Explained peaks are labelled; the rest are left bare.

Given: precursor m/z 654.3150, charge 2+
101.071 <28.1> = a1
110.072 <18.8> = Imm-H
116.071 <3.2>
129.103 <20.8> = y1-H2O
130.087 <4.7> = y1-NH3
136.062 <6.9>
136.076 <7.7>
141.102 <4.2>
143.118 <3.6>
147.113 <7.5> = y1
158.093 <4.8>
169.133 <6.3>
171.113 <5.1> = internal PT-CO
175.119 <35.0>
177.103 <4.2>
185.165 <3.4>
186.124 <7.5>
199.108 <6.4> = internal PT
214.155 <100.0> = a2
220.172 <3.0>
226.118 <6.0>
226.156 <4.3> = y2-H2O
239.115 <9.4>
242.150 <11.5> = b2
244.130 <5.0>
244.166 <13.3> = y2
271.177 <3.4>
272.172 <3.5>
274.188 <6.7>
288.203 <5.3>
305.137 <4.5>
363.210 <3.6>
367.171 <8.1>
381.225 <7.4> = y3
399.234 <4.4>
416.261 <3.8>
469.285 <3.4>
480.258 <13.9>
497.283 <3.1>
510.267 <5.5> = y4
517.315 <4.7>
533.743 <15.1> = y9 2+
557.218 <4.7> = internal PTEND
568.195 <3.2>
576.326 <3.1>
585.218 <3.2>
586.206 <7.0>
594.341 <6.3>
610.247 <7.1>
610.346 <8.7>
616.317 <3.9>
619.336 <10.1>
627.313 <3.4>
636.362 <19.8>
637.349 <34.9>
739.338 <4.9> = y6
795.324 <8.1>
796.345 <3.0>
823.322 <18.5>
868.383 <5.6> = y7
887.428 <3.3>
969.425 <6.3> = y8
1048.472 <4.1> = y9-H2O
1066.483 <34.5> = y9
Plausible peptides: {"[Carbamidomethyl]-ALPTENDEHPK": "70%"}

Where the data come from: Species sampled: Arabidopsis thaliana. Experimental condition: material: 7-day-old seedling lysate. Peptides were produced with trypsin as the protease. Acquisition was done on Q Exactive HF-X.